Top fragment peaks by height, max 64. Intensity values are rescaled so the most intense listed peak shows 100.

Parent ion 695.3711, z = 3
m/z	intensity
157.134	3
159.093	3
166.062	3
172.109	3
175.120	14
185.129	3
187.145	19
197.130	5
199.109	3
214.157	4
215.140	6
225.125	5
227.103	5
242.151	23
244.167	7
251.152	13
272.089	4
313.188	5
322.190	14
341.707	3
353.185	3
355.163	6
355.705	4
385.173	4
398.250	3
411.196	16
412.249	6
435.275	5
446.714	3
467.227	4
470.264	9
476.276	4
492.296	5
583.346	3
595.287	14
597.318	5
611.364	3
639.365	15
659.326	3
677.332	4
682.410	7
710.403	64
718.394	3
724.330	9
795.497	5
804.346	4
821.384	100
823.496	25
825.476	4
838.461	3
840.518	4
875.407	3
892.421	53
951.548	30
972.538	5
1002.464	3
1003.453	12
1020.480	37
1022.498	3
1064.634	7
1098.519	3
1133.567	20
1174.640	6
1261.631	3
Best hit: LHALGFALQLQAPEQYER - almost certain, 99%
Calculated mass: 2083.0851 Da
Error: +3.1 ppm
Share of listed intensity explained: 76%
Cleavages seen: 15 of 17
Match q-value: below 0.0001
Source protein: Ecdysteroid 22-phosphate (eck, Q0PCR8)
Location: 158-175
Organism: Bombyx mori
Measured neutral mass: 2083.091 Da
Order not shown by the fragments: L1-H2, Y16-E17
Fragment ions: internal AL-CO at 157.134, y1 at 175.120, internal AL at 185.129, internal PE-CO at 199.109, internal LQ-CO at 214.157, internal PE at 227.103, internal LQ at 242.151, b2 at 251.152, internal ALQ at 313.188, b3 at 322.190, internal PEQ at 355.163, b7²⁺ at 355.705, y6²⁺ at 411.196, b8²⁺ at 412.249, b4 at 435.275, y7²⁺ at 446.714, y3 at 467.227, b9²⁺ at 476.276, b5 at 492.296, y4 at 595.287, b6 at 639.365, a7 at 682.410, b7 at 710.403, y5 at 724.330, y6 at 821.384, y7 at 892.421, b9 at 951.548, y8-H2O at 1002.464, y8-NH3 at 1003.453, y8 at 1020.480, b10 at 1064.634, y9 at 1133.567, y10 at 1261.631

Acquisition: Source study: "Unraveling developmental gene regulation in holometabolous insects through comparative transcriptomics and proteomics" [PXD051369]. Sampled organism(s): Bombyx mori. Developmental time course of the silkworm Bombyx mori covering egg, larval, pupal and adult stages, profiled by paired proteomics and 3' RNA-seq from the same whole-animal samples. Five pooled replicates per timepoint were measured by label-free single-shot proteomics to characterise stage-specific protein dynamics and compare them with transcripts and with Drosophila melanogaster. Experimental condition: material: whole animal; time: egg, freshly laid (white); stage: egg. enzyme=trypsin. Fragmentation was carried out by HCD, with Orbitrap Exploris 480 as the instrument.